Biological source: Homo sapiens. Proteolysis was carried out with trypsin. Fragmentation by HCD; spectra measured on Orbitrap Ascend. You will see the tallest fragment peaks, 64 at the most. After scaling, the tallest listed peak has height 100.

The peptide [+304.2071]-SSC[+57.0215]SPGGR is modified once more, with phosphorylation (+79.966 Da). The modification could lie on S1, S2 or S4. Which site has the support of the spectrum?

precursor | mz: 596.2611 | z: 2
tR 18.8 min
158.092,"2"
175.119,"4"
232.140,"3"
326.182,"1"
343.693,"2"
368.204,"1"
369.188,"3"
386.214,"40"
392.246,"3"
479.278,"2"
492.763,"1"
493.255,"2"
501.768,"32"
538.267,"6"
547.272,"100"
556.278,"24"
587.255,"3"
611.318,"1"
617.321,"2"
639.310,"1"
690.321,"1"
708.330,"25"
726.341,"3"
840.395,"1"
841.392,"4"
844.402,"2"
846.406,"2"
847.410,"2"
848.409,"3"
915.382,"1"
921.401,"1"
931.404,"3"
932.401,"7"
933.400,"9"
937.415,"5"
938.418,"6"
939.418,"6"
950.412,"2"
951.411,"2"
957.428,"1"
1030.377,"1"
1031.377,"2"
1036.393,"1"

The modification is on S4: [+304.2071]-SSC[+57.0215]S[+79.9663]PGGR. A fit to b2 at 479.278 and b3 at 639.310 is obtained with S4 and not with S2. What is seen for b1 at 392.246, b2 at 479.278 and b3 at 639.310 fits S4 and does not fit S1.

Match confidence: 99%
Fragment annotation: parent-H3PO4(2+) = 547.272, y4 = 386.214, b4-H3PO4 = 708.330, y1 = 175.119, y4-NH3 = 369.188, parent-H2O(2+) = 587.255, y2 = 232.140, b1 = 392.246, b2 = 479.278, y1-NH3 = 158.092, b3 = 639.310, y4-H2O = 368.204, a3 = 611.318